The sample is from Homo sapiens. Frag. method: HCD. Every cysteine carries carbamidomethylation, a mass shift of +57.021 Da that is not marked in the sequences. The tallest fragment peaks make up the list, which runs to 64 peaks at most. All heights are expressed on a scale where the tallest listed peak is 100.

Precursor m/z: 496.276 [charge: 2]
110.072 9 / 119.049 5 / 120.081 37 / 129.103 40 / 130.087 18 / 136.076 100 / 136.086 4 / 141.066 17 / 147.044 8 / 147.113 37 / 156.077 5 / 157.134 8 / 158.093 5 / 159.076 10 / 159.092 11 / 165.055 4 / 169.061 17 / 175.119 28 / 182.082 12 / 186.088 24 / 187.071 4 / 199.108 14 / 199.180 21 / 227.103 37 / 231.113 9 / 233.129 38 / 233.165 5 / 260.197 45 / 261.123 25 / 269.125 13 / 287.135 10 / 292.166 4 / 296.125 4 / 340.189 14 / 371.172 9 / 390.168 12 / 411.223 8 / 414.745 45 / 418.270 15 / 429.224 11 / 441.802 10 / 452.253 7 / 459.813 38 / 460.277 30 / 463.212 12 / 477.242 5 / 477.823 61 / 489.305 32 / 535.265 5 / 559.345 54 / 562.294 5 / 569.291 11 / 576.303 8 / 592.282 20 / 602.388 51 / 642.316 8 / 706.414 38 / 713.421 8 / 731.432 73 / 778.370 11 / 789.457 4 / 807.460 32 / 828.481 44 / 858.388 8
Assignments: 136.08 [immonium Y], 731.43 [y_7], 602.39 [y_6], 414.75 [y_8^2+], 260.20 [y_2], 828.48 [y_8], 129.10 [y_1-H2O], 233.13 [a_2], 147.11 [y_1], 227.10 [internal PE], 489.31 [y_5], 261.12 [b_2], 130.09 [y_1-NH3], 141.07 [internal AS-H2O], 418.27 [y_4], 199.11 [internal PE-CO], 340.19 [internal PEL], 390.17 [b_3], 569.29 [internal PELASA], 159.08 [internal AS], 411.22 [internal PELA], 713.42 [y_7-H2O]
Call: YPELASAIK
Confidence: 0.99
Next best: nothing close
Elemental formula: C46H74N10O14
Monoisotopic mass: 990.5386 Da
Matched intensity: 53%
Taxon: Homo sapiens
Measured neutral mass: 990.537 Da
Residues whose order the peaks leave open: S6-A7